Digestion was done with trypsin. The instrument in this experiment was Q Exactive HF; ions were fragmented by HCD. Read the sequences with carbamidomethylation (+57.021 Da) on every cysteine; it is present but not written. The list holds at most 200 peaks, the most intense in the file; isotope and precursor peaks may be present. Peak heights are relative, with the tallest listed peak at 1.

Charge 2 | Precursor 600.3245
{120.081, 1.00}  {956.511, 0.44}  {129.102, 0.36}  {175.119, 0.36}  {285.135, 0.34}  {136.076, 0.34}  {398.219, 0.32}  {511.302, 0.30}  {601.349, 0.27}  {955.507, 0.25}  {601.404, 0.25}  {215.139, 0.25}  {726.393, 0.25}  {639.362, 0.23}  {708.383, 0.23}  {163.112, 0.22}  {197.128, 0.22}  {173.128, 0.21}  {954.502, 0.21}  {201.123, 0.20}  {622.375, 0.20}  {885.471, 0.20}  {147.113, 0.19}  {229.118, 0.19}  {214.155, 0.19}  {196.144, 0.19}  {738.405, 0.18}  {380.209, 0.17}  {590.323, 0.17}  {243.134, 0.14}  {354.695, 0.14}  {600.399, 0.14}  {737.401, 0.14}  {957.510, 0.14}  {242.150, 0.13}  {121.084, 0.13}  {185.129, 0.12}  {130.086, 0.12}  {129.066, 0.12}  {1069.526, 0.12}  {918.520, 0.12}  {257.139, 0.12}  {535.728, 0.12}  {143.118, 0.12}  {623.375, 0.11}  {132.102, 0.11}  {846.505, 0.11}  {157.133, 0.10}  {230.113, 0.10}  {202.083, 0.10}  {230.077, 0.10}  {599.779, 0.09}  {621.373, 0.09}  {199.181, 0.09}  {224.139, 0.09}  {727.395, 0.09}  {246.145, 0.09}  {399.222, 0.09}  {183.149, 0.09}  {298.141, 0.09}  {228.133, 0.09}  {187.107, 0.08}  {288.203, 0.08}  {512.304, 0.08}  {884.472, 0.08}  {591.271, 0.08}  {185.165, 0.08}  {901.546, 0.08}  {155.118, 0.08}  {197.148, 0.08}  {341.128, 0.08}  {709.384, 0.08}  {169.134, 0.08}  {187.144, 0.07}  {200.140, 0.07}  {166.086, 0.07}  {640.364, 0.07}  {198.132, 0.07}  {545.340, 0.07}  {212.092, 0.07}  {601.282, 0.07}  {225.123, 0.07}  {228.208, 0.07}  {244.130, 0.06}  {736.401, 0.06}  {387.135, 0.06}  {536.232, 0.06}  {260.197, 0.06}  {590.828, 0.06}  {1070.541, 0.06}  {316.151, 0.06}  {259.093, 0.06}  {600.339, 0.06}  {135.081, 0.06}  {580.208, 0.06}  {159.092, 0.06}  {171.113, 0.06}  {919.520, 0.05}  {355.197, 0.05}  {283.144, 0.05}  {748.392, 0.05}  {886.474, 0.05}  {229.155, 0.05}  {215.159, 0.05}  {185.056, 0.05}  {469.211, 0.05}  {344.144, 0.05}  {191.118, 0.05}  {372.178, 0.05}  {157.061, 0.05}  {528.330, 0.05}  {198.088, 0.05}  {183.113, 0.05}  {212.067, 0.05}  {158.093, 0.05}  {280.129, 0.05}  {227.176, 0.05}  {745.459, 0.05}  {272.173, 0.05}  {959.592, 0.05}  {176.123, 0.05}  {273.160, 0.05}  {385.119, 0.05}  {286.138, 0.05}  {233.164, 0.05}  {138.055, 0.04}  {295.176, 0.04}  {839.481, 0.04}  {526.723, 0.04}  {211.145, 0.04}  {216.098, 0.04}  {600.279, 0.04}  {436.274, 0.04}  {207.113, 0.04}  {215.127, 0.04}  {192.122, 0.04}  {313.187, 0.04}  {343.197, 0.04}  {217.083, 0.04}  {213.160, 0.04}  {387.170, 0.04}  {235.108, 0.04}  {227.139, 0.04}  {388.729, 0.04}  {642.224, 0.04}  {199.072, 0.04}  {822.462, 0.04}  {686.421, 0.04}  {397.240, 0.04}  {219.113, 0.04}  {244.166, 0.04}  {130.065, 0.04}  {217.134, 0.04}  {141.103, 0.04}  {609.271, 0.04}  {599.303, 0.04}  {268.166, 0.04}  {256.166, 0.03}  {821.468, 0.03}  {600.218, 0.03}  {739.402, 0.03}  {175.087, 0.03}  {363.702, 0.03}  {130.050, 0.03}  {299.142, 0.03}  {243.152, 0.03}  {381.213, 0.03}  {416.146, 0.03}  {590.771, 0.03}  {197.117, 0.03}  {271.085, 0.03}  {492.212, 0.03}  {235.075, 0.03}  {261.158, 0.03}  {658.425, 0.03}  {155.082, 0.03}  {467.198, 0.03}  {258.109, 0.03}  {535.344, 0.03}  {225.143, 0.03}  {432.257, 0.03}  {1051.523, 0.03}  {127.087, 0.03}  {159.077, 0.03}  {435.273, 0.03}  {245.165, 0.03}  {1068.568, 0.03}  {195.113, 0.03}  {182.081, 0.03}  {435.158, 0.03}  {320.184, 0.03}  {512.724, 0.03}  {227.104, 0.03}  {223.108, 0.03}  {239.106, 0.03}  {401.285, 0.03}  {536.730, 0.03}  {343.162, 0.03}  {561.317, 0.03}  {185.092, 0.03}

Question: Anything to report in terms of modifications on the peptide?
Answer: None to report.

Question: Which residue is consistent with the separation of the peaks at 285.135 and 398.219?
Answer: With a residue mass of 113.084, leucine or isoleucine (L/I) matches the gap of 113.084.

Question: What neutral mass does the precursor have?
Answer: It is 1198.634 Da, since (m/z − 1.00728) × 2 gives that value.

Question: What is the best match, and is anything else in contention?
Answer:
1. HFIIQSLDNL: 99%

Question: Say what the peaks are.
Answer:
Imm-F: 120.08
Imm-F 13C: 121.08
y1: 132.10
y2-H2O: 228.13
y2-NH3: 229.12
y2: 246.15
a2: 257.14
b2: 285.14
b2 13C: 286.14
int. SLD-H2O: 298.14
int. SLD-H2O 13C: 299.14
int. SLD: 316.15
b5²⁺: 320.18
y3-H2O: 343.16
y3-NH3: 344.14
b6-H2O²⁺: 354.70
b6-H2O²⁺ 13C: 355.20
b6²⁺: 363.70
b3-H2O: 380.21
b3-H2O 13C: 381.21
b3: 398.22
b3 13C: 399.22
b4: 511.30
b4 13C: 512.30
b5: 639.36
b5 13C: 640.36
b6-H2O: 708.38
b6-H2O 13C: 709.38
b6: 726.39
b6 13C: 727.40
b7-H2O: 821.47
b7: 839.48
b8: 954.50
b9-NH3: 1051.52